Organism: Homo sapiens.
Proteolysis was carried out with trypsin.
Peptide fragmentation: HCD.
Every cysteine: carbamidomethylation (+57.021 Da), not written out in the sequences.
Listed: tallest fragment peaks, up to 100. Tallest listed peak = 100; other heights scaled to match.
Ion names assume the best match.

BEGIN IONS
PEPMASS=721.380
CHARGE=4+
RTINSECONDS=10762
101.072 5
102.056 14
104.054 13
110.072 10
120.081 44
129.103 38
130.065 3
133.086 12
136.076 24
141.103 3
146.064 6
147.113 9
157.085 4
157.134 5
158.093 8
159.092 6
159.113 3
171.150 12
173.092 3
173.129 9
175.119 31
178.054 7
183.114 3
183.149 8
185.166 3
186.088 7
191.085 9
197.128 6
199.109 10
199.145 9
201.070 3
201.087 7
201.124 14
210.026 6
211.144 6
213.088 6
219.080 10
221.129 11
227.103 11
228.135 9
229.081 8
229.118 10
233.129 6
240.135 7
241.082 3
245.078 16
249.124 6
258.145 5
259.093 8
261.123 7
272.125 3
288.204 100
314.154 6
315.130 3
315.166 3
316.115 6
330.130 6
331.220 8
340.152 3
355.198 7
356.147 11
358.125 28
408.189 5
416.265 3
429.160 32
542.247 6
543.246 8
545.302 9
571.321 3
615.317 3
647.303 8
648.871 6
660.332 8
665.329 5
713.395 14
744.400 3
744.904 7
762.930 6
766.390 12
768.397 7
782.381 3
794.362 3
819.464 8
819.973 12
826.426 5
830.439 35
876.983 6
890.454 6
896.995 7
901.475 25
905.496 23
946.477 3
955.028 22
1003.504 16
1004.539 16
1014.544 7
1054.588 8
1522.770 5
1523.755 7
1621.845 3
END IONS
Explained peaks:
175.119,y1 +R
288.204,y2 +L
571.321,y5 +PAD
648.871,y12(2+)
713.395,y13(2+) +E
762.930,y14(2+) +V
819.464,y15(2+) +L
876.983,y16(2+) +D
905.496,y17(2+) +G
955.028,y18(2+) +V
219.080,b2 +MS
158.093,y1-17
201.070,b2-18
314.154,b3-18
191.085,a2
272.125,int. VGD
316.115,int. N(deam)AE
330.130,int. AEE
102.056,imm. E
104.054,imm. M
819.973,y15(2+) iso1
Best hit: MSIN(deam)AEEVVVGDLVEVKGGDRIPADLR (prob. 80%); alternatively MSINAEEVVVGDLVEVKGGDRIPADLR with an M+1 precursor (prob. 10%)
A deamidated peptide is hard to tell from a heavier isotope of the unmodified one.
Protein: Sodium/potassium-transporting ATPase subunit alpha-1 (ATP1A1, P05023)
Residues: 178-204
Measured neutral mass: 2881.491 Da